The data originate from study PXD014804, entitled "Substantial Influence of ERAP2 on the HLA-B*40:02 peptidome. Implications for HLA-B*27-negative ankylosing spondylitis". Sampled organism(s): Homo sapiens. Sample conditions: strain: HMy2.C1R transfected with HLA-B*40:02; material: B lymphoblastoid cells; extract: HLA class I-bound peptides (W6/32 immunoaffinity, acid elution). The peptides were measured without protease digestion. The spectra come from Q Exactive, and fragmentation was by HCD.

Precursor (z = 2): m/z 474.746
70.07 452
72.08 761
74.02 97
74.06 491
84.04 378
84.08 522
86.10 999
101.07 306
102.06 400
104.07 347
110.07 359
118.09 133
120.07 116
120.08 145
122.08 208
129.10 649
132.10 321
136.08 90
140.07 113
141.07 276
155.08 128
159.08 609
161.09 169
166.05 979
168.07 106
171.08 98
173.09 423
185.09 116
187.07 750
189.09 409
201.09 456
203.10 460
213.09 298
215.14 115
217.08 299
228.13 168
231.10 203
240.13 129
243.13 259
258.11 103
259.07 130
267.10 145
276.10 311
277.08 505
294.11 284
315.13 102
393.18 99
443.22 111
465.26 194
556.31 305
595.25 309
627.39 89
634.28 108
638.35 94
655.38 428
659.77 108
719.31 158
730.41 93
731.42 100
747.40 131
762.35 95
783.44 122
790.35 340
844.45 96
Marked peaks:
mz,ion
72.08,imm V
84.04,imm E-H2O
84.08,imm K-NH3
86.10,imm L/I
101.07,imm Q
102.06,imm E
166.05,y1
240.13,b2-H2O
276.10,y2-H2O
277.08,y2-NH3
294.11,y2
315.13,internal-ENA
393.18,y3
443.22,b4
556.31,b5
638.35,b6-NH3
655.38,b6
783.44,b7
Call: KENALVQM(+15.99), probable
Matched intensity: 38%